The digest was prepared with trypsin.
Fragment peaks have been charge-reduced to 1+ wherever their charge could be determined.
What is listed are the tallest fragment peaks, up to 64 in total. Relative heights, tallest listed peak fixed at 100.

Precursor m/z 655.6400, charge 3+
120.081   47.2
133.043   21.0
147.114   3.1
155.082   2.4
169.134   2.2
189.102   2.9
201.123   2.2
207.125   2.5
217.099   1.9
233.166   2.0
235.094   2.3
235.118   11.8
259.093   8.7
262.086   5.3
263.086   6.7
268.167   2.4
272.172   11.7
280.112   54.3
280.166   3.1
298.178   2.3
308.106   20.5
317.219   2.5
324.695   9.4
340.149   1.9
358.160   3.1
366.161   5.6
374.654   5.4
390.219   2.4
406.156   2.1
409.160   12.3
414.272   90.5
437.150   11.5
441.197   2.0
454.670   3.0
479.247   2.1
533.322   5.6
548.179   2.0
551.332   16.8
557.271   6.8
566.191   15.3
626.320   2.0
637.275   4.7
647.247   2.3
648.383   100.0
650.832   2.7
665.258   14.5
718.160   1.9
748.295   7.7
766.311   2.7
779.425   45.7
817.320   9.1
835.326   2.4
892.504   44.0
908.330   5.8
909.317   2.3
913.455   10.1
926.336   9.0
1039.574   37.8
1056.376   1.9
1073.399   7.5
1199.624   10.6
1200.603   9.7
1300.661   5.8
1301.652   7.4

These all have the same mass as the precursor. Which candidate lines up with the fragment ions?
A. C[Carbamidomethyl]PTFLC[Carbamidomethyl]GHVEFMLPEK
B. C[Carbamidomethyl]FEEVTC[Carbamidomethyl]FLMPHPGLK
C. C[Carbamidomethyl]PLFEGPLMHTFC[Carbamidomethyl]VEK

Pick B, C[Carbamidomethyl]FEEVTC[Carbamidomethyl]FLMPHPGLK.

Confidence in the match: 0.99
Peak identities:
- 120.08: immonium F
- 133.04: a1
- 147.11: y1
- 155.08: int. PG
- 201.12: int. VT
- 207.13: int. PH-CO
- 235.12: int. PH
- 259.09: int. EE
- 262.09: int. TC[Carbamidomethyl]
- 268.17: int. PGL
- 280.11: a2
- 308.11: b2
- 317.22: y3
- 324.70: y6++
- 340.15: int. EEV-H2O
- 358.16: int. EEV
- 366.16: int. MPH
- 390.22: y7++
- 409.16: a3
- 414.27: y4
- 437.15: b3
- 479.25: int. LMPH
- 548.18: b4-H2O
- 551.33: y5
- 566.19: b4
- 647.25: b5-H2O
- 648.38: y6
- 650.83: y11++
- 665.26: b5
- 748.30: b6-H2O
- 766.31: b6
- 779.43: y7
- 892.50: y8
- 908.33: b7-H2O
- 926.34: b7
- 1039.57: y9
- 1073.40: b8
- 1199.62: y10
- 1300.66: y11